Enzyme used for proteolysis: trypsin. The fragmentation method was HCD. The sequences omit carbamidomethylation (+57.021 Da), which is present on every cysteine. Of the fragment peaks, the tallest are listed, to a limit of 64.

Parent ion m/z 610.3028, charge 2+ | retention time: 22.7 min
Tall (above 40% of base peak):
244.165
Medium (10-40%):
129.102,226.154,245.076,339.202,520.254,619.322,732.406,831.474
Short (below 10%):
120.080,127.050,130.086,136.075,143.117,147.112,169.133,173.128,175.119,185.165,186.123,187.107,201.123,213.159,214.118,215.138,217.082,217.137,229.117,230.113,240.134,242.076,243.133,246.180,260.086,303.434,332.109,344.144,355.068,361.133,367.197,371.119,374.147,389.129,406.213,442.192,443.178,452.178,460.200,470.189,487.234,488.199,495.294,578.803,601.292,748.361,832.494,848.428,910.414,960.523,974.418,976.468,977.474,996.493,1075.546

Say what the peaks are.
y(1) +K: 147.112
y(2) +V: 246.180
y(3) +C: 406.213
y(4) +N: 520.254
y(5) +V: 619.322
y(6) +I: 732.406
y(7) +V: 831.474
y(8) +E: 960.523
y(9) +D: 1075.546
b(3) +GSD: 260.086
b(4) +E: 389.129
b(5) +V: 488.199
b(9): 974.418
y(1)-H2O: 129.102
y(1)-NH3: 130.086
b(2)-H2O: 127.050
b(3)-H2O: 242.076
b(4)-H2O: 371.119
b(5)-H2O: 470.189
a(4): 361.133
a(5): 460.200
SDE internal: 332.109
DEV internal: 344.144
VNC internal: 374.147
IVNC internal: 487.234

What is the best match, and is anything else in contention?
GSDEVIVNCVK
Certainty: 99%

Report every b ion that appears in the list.
b3, b4, b5 and b9.

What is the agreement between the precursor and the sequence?
Since the calculated m/z is 610.3030, the error works out to -0.3 ppm.